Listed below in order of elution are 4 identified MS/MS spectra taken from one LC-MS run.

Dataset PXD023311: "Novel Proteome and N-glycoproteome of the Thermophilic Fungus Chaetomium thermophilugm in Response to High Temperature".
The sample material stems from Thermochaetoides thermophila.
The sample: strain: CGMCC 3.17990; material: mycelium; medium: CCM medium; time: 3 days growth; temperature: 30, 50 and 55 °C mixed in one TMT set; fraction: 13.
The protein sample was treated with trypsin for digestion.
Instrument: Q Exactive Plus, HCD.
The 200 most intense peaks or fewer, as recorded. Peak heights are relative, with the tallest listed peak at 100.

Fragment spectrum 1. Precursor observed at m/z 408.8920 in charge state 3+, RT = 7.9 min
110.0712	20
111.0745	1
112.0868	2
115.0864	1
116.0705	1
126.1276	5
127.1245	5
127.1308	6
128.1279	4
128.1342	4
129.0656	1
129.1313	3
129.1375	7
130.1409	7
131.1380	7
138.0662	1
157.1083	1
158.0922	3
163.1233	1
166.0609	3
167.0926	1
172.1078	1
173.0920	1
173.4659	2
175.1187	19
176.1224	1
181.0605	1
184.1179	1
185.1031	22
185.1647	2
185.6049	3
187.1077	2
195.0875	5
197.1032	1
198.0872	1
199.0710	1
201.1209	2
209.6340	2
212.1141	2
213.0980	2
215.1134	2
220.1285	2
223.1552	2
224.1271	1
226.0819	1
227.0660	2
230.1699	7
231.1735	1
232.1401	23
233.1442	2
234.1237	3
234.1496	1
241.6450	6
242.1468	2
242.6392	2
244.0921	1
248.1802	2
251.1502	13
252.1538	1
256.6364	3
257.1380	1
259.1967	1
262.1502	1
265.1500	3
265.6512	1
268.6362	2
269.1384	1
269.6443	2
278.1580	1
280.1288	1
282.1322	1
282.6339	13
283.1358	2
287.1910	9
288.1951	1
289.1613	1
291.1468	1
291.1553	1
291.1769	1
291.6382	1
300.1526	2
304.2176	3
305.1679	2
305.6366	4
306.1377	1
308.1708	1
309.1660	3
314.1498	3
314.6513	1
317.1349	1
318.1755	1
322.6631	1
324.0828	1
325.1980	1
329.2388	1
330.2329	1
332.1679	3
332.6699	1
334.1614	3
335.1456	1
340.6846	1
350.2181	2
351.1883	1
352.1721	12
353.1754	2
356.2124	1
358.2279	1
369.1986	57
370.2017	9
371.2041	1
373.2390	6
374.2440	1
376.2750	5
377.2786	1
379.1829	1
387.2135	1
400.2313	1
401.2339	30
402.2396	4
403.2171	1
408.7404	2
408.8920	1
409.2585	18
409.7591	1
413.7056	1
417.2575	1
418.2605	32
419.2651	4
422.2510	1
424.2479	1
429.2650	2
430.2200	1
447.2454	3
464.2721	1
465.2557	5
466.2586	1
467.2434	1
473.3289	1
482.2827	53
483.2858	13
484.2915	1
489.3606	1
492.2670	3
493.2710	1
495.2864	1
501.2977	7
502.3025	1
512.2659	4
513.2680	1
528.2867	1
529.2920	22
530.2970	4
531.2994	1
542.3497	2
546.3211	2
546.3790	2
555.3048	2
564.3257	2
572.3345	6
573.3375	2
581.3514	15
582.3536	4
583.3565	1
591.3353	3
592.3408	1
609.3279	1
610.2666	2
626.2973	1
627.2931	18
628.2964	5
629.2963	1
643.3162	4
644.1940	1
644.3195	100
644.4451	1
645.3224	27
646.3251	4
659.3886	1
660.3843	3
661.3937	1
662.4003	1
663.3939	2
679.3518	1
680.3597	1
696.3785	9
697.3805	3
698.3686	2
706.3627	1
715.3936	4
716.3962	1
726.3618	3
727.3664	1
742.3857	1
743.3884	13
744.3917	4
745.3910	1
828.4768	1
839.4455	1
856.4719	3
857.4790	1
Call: [TMT6plex]-GNQDVLHGR [99%]
Annotation: 110.0712 (imm(H)); 111.0745 (imm(H) isotope); 112.0868 (imm(R-NH3)); 126.1276 (reporter ion); 127.1245 (reporter ion); 127.1308 (reporter ion); 128.1279 (reporter ion); 128.1342 (reporter ion); 129.1313 (reporter ion); 129.1375 (reporter ion); 130.1409 (reporter ion); 131.1380 (reporter ion); 157.1083 (y1-H2O); 158.0922 (y1-NH3); 167.0926 (internal HG-CO); 175.1187 (y1); 176.1224 (y1 isotope); 185.1031 (y3 2+); 185.6049 (y3 2+ isotope); 195.0875 (internal HG); 215.1134 (y2-NH3); 223.1552 (internal LH-CO); 230.1699 (whole tag); 231.1735 (whole tag isotope); 232.1401 (y2); 233.1442 (y2 isotope); 234.1496 (y2 2nd isotope); 241.6450 (y4 2+); 242.1468 (y4 2+ isotope); 244.0921 (internal QD); 251.1502 (internal LH); 252.1538 (internal LH isotope); 259.1967 (a1); 287.1910 (b1); 288.1951 (b1 isotope); 291.1769 (y5 2+); 308.1708 (internal LHG); 350.2181 (internal VLH); 351.1883 (y3-H2O); 352.1721 (y3-NH3); 353.1754 (y3-NH3 isotope); 369.1986 (y3); 370.2017 (y3 isotope); 371.2041 (y3 2nd isotope); 373.2390 (a2); 374.2440 (a2 isotope); 401.2339 (b2); 402.2396 (b2 isotope); 403.2171 (precursor-NH3 3+); 408.8920 (precursor 3+); 464.2721 (y4-H2O); 465.2557 (y4-NH3); 466.2586 (y4-NH3 isotope); 482.2827 (y4); 483.2858 (y4 isotope); 484.2915 (y4 2nd isotope); 501.2977 (a3); 502.3025 (a3 isotope); 512.2659 (b3-NH3); 513.2680 (b3-NH3 isotope); 529.2920 (b3); 530.2970 (b3 isotope); 531.2994 (b3 2nd isotope); 564.3257 (y5-NH3); 581.3514 (y5); 582.3536 (y5 isotope); 583.3565 (y5 2nd isotope); 627.2931 (b4-NH3); 628.2964 (b4-NH3 isotope); 629.2963 (b4-NH3 2nd isotope); 644.3195 (b4); 645.3224 (b4 isotope); 646.3251 (b4 2nd isotope); 679.3518 (y6-NH3); 680.3597 (y6-NH3 isotope); 696.3785 (y6); 697.3805 (y6 isotope); 715.3936 (a5); 716.3962 (a5 isotope); 726.3618 (b5-NH3); 727.3664 (b5-NH3 isotope); 743.3884 (b5); 744.3917 (b5 isotope); 745.3910 (b5 2nd isotope); 828.4768 (a6); 839.4455 (b6-NH3); 856.4719 (b6); 857.4790 (b6 isotope)

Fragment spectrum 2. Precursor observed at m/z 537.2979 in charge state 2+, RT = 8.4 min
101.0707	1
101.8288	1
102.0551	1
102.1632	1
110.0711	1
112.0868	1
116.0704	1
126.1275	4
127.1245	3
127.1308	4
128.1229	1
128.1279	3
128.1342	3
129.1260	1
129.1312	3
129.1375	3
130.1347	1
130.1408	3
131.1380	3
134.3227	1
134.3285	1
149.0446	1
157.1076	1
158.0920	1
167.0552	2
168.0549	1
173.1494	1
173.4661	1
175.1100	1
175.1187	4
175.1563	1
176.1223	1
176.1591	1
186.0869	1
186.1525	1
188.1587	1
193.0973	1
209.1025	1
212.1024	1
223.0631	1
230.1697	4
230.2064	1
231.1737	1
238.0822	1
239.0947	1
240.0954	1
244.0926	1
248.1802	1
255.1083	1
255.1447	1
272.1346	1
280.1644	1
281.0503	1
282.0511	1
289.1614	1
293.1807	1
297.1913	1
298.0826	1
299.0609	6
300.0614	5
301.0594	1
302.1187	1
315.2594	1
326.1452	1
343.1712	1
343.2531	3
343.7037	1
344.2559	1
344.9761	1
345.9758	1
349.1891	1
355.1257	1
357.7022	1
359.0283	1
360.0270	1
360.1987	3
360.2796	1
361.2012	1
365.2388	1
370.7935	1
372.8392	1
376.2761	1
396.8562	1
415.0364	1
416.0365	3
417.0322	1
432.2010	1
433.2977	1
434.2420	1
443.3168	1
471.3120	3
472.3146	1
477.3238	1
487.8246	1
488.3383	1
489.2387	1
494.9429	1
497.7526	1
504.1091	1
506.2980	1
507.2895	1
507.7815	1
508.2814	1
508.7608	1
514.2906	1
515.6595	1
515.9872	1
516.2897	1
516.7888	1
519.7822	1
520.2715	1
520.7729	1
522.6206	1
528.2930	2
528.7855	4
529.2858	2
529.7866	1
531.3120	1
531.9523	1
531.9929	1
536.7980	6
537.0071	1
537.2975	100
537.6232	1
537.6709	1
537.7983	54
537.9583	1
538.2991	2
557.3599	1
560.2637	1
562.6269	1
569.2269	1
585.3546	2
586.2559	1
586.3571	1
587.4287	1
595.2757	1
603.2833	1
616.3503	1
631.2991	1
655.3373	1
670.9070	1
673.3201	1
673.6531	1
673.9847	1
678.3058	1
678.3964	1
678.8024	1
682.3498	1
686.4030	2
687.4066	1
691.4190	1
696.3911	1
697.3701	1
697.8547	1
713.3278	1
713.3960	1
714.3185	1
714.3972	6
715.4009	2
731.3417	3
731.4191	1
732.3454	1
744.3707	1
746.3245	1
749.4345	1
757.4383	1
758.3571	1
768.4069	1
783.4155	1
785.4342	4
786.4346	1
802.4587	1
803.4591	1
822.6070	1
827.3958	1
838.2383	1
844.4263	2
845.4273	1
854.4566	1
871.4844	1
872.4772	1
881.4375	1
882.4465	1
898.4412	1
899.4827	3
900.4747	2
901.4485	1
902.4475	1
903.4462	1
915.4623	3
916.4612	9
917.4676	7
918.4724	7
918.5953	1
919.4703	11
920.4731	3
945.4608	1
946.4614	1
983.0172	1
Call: [TMT6plex]-LQNEANR [99%]
Annotation: 101.0707 (imm(Q)); 102.0551 (imm(E)); 112.0868 (imm(R-NH3)); 126.1275 (reporter ion); 127.1245 (reporter ion); 127.1308 (reporter ion); 128.1229 (reporter ion); 128.1279 (reporter ion); 128.1342 (reporter ion); 129.1260 (reporter ion); 129.1312 (reporter ion); 129.1375 (reporter ion); 130.1347 (reporter ion); 130.1408 (reporter ion); 131.1380 (reporter ion); 157.1076 (y1-H2O); 158.0920 (y1-NH3); 175.1187 (y1); 176.1223 (y1 isotope); 230.1697 (whole tag); 231.1737 (whole tag isotope); 272.1346 (y2-NH3); 289.1614 (y2); 315.2594 (a1); 343.1712 (y3-NH3); 343.2531 (b1); 344.2559 (b1 isotope); 360.1987 (y3); 361.2012 (y3 isotope); 443.3168 (a2); 471.3120 (b2); 472.3146 (b2 isotope); 489.2387 (y4); 528.2930 (precursor-H2O 2+); 528.7855 (precursor-NH3 2+); 529.2858 (precursor-NH3 2+ isotope); 529.7866 (precursor-NH3 2+ 2nd isotope); 537.2975 (precursor 2+); 537.7983 (precursor 2+ isotope); 538.2991 (precursor 2+ 2nd isotope); 557.3599 (a3); 585.3546 (b3); 586.2559 (y5-NH3); 586.3571 (b3 isotope); 603.2833 (y5); 686.4030 (a4); 687.4066 (a4 isotope); 696.3911 (b4-H2O); 697.3701 (b4-NH3); 713.3278 (y6-H2O); 714.3185 (y6-NH3); 714.3972 (b4); 715.4009 (b4 isotope); 731.3417 (y6); 732.3454 (y6 isotope); 757.4383 (a5); 768.4069 (b5-NH3); 785.4342 (b5); 786.4346 (b5 isotope); 871.4844 (a6); 899.4827 (b6)

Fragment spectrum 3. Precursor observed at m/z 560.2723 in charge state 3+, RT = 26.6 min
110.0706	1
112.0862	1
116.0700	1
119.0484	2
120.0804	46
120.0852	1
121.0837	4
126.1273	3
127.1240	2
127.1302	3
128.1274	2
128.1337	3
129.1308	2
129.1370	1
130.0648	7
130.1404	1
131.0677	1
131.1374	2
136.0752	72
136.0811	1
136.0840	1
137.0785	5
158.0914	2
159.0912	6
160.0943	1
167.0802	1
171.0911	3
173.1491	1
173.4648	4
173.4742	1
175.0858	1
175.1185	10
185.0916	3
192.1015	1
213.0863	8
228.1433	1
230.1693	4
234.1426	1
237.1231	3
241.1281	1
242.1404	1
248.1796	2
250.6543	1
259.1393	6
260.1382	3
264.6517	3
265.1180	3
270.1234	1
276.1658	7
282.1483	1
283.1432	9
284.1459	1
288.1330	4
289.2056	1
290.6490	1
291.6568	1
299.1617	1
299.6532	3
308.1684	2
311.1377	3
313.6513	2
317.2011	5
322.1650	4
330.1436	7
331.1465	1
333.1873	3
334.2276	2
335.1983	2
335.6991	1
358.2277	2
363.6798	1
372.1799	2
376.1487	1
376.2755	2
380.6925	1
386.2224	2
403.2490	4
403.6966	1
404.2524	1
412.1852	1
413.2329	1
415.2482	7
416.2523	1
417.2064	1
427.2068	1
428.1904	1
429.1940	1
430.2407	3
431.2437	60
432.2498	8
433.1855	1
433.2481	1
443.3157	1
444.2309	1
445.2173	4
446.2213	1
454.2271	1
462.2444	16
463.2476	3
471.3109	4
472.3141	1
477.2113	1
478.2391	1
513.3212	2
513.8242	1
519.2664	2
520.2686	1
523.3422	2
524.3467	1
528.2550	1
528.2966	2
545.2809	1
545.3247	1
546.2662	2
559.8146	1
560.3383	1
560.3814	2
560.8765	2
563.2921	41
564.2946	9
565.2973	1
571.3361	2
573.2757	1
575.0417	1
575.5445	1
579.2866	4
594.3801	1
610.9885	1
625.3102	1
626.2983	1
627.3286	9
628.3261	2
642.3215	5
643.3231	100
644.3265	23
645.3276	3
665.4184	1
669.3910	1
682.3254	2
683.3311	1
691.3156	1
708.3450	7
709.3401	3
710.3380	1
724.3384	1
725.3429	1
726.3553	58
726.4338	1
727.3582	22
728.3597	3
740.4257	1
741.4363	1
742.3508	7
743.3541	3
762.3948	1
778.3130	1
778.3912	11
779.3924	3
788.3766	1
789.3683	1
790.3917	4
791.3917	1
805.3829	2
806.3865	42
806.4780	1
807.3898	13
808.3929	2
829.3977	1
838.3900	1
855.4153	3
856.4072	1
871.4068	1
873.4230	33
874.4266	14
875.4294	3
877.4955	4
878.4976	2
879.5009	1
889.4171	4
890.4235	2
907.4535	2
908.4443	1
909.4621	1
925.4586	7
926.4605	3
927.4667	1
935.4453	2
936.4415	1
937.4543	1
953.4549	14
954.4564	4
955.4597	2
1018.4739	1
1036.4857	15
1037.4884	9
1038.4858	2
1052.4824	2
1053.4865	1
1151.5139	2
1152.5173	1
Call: [TMT6plex]-SNPDYFYTWTR [99%]
Annotation: 112.0862 (imm(R-NH3)); 120.0804 (imm(F)); 121.0837 (imm(F) isotope); 126.1273 (reporter ion); 127.1240 (reporter ion); 127.1302 (reporter ion); 128.1274 (reporter ion); 128.1337 (reporter ion); 129.1308 (reporter ion); 129.1370 (reporter ion); 130.1404 (reporter ion); 131.1374 (reporter ion); 136.0752 (imm(Y)); 137.0785 (imm(Y) isotope); 158.0914 (y1-NH3); 159.0912 (imm(W)); 160.0943 (imm(W) isotope); 175.1185 (y1); 185.0916 (internal PD-CO); 213.0863 (internal PD); 230.1693 (whole tag); 237.1231 (internal YT-CO); 259.1393 (y2-NH3); 260.1382 (internal TW-CO); 265.1180 (internal YT); 270.1234 (internal TW-H2O); 276.1658 (y2); 282.1483 (y4 2+); 283.1432 (internal YF-CO); 284.1459 (internal YF-CO isotope); 288.1330 (internal TW); 289.2056 (a1); 311.1377 (internal YF); 317.2011 (b1); 363.6798 (y5 2+); 376.1487 (internal PDY); 403.2490 (a2); 404.2524 (a2 isotope); 412.1852 (internal FYT); 413.2329 (b2-H2O); 431.2437 (b2); 432.2498 (b2 isotope); 444.2309 (y3-H2O); 445.2173 (y3-NH3); 446.2213 (y3-NH3 isotope); 462.2444 (y3); 463.2476 (y3 isotope); 528.2966 (b3); 545.2809 (y4-H2O); 546.2662 (y4-NH3); 563.2921 (y4); 564.2946 (y4 isotope); 565.2973 (y4 2nd isotope); 625.3102 (b4-H2O); 626.2983 (b4-NH3); 643.3231 (b4); 644.3265 (b4 isotope); 645.3276 (b4 2nd isotope); 708.3450 (y5-H2O); 726.3553 (y5); 727.3582 (y5 isotope); 728.3597 (y5 2nd isotope); 778.3912 (a5); 779.3924 (a5 isotope); 788.3766 (b5-H2O); 806.3865 (b5); 807.3898 (b5 isotope); 808.3929 (b5 2nd isotope); 855.4153 (y6-H2O); 873.4230 (y6); 874.4266 (y6 isotope); 875.4294 (y6 2nd isotope); 925.4586 (a6); 926.4605 (a6 isotope); 927.4667 (a6 2nd isotope); 935.4453 (b6-H2O); 936.4415 (b6-H2O isotope); 953.4549 (b6); 954.4564 (b6 isotope); 955.4597 (b6 2nd isotope); 1018.4739 (y7-H2O); 1036.4857 (y7); 1037.4884 (y7 isotope); 1038.4858 (y7 2nd isotope); 1151.5139 (y8); 1152.5173 (y8 isotope)

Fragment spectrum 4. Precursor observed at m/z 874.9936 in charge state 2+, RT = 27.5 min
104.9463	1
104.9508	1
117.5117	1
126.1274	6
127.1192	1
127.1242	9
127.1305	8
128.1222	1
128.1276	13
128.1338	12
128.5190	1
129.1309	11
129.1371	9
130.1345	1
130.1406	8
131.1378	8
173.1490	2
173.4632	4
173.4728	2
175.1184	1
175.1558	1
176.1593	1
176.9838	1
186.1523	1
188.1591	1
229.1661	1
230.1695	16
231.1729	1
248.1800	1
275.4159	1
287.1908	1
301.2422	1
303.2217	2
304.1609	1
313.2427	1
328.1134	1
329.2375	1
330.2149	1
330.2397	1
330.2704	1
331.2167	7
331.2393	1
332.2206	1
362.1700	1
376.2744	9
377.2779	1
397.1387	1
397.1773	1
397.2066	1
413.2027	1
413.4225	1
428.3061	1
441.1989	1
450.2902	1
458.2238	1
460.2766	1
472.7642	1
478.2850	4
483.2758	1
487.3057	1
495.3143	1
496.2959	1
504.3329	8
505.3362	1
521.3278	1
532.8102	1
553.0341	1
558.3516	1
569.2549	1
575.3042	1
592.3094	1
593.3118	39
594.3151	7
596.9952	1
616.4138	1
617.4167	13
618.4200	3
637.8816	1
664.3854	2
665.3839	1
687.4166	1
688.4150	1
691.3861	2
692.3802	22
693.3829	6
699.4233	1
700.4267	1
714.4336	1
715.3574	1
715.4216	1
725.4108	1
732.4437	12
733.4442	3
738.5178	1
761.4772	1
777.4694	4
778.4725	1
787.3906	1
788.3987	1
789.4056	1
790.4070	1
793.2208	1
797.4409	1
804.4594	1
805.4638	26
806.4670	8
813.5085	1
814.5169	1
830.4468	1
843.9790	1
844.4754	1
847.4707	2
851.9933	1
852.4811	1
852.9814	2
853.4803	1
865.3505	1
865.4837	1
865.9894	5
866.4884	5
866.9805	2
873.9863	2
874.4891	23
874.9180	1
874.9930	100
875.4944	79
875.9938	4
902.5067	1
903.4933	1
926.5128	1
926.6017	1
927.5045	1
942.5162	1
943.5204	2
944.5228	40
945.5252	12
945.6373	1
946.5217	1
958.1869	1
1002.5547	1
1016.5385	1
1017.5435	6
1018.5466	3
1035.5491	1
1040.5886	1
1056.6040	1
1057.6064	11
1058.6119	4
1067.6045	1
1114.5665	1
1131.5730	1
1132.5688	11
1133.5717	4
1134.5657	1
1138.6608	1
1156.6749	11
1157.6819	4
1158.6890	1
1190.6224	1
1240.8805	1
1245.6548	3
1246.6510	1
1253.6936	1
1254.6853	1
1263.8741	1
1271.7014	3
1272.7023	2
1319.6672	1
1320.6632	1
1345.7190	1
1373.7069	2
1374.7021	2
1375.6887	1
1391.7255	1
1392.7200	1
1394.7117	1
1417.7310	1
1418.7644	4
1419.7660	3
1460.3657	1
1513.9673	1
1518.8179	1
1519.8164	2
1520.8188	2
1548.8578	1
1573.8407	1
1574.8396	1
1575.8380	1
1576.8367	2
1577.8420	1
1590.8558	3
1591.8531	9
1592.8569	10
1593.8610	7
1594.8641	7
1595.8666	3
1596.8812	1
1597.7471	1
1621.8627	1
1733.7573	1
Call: [TMT6plex]-TFDVLPDDIQK[TMT6plex] [99%]
Annotation: 126.1274 (reporter ion); 127.1192 (reporter ion); 127.1242 (reporter ion); 127.1305 (reporter ion); 128.1222 (reporter ion); 128.1276 (reporter ion); 128.1338 (reporter ion); 129.1309 (reporter ion); 129.1371 (reporter ion); 130.1345 (reporter ion); 130.1406 (reporter ion); 131.1378 (reporter ion); 230.1695 (whole tag); 231.1729 (whole tag isotope); 303.2217 (a1); 328.1134 (internal PDD); 331.2167 (b1); 332.2206 (b1 isotope); 362.1700 (internal FDV); 376.2744 (y1); 377.2779 (y1 isotope); 441.1989 (internal LPDD); 450.2902 (a2); 460.2766 (b2-H2O); 472.7642 (y6 2+); 478.2850 (b2); 487.3057 (y2-NH3); 504.3329 (y2); 505.3362 (y2 isotope); 569.2549 (internal PDDIQ); 575.3042 (b3-H2O); 593.3118 (b3); 594.3151 (b3 isotope); 617.4167 (y3); 618.4200 (y3 isotope); 664.3854 (a4); 665.3839 (a4 isotope); 692.3802 (b4); 693.3829 (b4 isotope); 714.4336 (y4-H2O); 715.4216 (y4-NH3); 732.4437 (y4); 733.4442 (y4 isotope); 777.4694 (a5); 778.4725 (a5 isotope); 805.4638 (b5); 806.4670 (b5 isotope); 830.4468 (y5-NH3); 847.4707 (y5); 865.9894 (precursor-H2O 2+); 866.4884 (precursor-H2O 2+ isotope); 874.9930 (precursor 2+); 875.4944 (precursor 2+ isotope); 875.9938 (precursor 2+ 2nd isotope); 926.5128 (y6-H2O); 927.5045 (y6-NH3); 944.5228 (y6); 945.5252 (y6 isotope); 946.5217 (y6 2nd isotope); 1017.5435 (b7); 1018.5466 (b7 isotope); 1040.5886 (y7-NH3); 1057.6064 (y7); 1058.6119 (y7 isotope); 1114.5665 (b8-H2O); 1132.5688 (b8); 1133.5717 (b8 isotope); 1134.5657 (b8 2nd isotope); 1138.6608 (y8-H2O); 1156.6749 (y8); 1157.6819 (y8 isotope); 1158.6890 (y8 2nd isotope); 1245.6548 (b9); 1246.6510 (b9 isotope); 1253.6936 (y9-H2O); 1271.7014 (y9); 1272.7023 (y9 isotope); 1345.7190 (a10); 1373.7069 (b10); 1374.7021 (b10 isotope); 1418.7644 (y10); 1419.7660 (y10 isotope)